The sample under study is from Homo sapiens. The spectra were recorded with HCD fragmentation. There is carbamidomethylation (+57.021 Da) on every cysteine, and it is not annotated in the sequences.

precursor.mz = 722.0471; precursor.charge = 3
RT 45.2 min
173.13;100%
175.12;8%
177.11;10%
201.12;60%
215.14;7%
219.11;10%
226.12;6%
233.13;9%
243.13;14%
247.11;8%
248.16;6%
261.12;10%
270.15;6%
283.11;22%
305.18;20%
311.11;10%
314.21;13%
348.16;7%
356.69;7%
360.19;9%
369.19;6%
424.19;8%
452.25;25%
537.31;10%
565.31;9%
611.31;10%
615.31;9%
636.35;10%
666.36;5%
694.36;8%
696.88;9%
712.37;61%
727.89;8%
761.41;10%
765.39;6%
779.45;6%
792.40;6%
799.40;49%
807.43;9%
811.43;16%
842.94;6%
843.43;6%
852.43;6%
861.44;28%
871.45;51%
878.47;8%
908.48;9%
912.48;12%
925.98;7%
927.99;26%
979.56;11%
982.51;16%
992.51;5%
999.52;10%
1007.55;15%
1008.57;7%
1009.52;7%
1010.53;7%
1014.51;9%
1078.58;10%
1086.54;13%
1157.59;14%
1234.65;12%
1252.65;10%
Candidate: SLLEPRDPVASSLSPYFGTK
Reliability: near certain
Alternative assignments: none in contention
Chemical formula: C98H154N24O31
Precursor mass error: -0.8 ppm
Explained intensity: 68%
Cleavages seen: 16 of 19
Organism: Homo sapiens
Observed mass: 2163.119 Da
Fragment annotation: 248.16 y2, 305.18 y3, 452.25 y4, 615.31 y5, 712.37 y6, 356.69 y6 2+, 799.40 y7, 912.48 y8, 999.52 y9, 1086.54 y10, 1157.59 y11, 861.44 y16 2+, 925.98 y17 2+, 982.51 y18 2+, 201.12 b2, 314.21 b3, 811.43 b7, 908.48 b8, 1007.55 b9, 1078.58 b10, 1252.65 b12, 1009.52 b19 2+, 694.36 y6-H2O, 852.43 y16-H2O 2+, 1234.65 b12-H2O, 173.13 a2, 979.56 a9, 215.14 int LE-CO, 233.13 int PY-CO, 243.13 int LE, 261.12 int PY, 348.16 int SPY, 369.19 int PRD, 565.31 int PRDPV, 636.35 int PRDPVA